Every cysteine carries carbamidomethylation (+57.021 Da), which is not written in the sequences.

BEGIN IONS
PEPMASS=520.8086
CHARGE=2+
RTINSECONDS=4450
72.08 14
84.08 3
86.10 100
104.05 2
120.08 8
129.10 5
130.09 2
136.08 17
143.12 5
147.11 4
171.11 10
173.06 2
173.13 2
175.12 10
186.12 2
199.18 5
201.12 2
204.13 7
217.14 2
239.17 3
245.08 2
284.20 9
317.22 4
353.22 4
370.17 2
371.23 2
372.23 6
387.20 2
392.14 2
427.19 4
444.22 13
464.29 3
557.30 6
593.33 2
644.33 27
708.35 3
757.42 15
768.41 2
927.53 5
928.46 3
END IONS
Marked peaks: y(1) +R (175.12); y(3) +PD (387.20); y(4) +G (444.22); y(5) +I (557.30); y(6) +S (644.33); y(7) +I (757.42); y(9) +GI (927.53); b(2) +IG (171.11); b(3) +I (284.20); y(3)-NH3 (370.17); y(4)-NH3 (427.19); a(2) (143.12); IS-CO internal (173.13); IS internal (201.12); GIIS internal (371.23); imm. L/I (86.10)
Possible identities: {"IGIISIGPDR": "very strong"}
Elemental formula: C46H81N13O14 | Calculated monoisotopic mass: 1039.6026 Da | Mass error: +0.1 ppm | Cleavages seen: 8 of 9 | Neutral mass: 1039.603 Da | Residues the ladder does not order: P8-D9
Looks chimeric with: LGYDEFLGK, 2+, precursor 521.27. Ions: y(1) (147.11); y(2) (204.13); y(3) (317.22); y(4) (464.29); y(5) (593.33); y(6) (708.35)

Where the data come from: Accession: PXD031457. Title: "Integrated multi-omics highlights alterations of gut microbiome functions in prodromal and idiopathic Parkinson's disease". Protein digestion was performed with trypsin. Analysis was carried out on Q Exactive HF.